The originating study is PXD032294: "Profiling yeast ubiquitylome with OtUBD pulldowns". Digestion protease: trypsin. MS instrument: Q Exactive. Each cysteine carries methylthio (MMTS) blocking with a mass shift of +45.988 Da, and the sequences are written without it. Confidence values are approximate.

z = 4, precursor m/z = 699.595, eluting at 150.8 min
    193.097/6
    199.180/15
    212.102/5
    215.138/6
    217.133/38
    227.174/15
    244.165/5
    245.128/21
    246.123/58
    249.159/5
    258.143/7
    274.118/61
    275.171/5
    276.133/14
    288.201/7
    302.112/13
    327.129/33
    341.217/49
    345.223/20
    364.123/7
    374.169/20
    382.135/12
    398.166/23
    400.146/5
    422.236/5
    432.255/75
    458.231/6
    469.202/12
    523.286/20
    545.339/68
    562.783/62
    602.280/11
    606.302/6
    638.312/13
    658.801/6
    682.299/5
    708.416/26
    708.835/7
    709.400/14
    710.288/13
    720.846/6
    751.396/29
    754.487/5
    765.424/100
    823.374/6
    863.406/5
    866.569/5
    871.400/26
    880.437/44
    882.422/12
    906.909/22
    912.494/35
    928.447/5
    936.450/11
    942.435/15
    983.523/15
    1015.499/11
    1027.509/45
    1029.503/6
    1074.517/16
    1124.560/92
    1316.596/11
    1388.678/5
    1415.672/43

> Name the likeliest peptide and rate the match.
DWVDGHLIQDHVPNDAAFGYLSGIR
Conf.: almost certain, 99%

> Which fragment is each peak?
{"int(LI-CO)": 199.18, "int(PN)": 212.10, "int(LI)": 227.17, "int(LSG)": 258.14, "a2": 274.12, "int(AFG)": 276.13, "y2": 288.20, "b2": 302.11, "int(PND)": 327.13, "y3": 345.22, "int(PNDA)": 398.17, "y4": 432.26, "int(PNDAA)": 469.20, "y5": 545.34, "b11²⁺": 658.80, "b6": 710.29, "y7": 765.42, "b7": 823.37, "b15²⁺": 871.40, "b16²⁺": 906.91, "y8": 912.49, "b8": 936.45, "b17²⁺": 942.44, "y9": 983.52, "b11": 1316.60, "b12": 1415.67}

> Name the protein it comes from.
Chromatin structure-remodeling complex subunit SFH1 (SFH1, Q06168), residues 342 to 366.

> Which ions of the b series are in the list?
b2, b6, b7, b8, b11, b12, b15, b16 and b17.